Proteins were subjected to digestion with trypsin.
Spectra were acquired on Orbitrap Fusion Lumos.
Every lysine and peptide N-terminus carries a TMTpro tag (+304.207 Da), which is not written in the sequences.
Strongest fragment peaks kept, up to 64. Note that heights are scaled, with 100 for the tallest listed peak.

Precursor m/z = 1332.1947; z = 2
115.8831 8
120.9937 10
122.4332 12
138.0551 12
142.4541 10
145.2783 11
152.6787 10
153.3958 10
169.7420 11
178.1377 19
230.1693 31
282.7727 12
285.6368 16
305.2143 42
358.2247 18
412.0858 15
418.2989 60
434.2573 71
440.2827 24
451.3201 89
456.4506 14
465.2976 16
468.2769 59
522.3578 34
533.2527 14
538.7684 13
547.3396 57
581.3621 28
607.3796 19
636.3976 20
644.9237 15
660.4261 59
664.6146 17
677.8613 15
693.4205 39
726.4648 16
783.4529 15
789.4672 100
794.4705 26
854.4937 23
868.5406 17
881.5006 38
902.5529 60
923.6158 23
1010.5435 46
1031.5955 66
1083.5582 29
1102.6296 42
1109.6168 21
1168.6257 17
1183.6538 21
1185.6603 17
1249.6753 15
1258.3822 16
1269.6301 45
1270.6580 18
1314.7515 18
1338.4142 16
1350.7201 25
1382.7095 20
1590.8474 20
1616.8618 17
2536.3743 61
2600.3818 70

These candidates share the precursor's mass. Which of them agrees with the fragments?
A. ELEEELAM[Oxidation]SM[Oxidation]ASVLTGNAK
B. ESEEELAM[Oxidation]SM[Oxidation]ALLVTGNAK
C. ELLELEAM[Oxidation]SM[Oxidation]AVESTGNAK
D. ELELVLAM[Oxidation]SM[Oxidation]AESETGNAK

C, that is, ELLELEAM[Oxidation]SM[Oxidation]AVESTGNAK. Count of matched b and y ions: 8 for A, 6 for B, 16 for C and 9 for D.

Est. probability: 99%
Fragment annotation:
  305.2143 tag ion
  434.2573 b1
  451.3201 y1
  522.3578 y2
  547.3396 b2
  636.3976 y3
  660.4261 b3
  693.4205 y4
  789.4672 b4
  794.4705 y5
  881.5006 y6
  902.5529 b5
  1010.5435 y7
  1031.5955 b6
  1102.6296 b7
  1109.6168 y8
  1249.6753 b8
  1350.7201 y11-CH4SO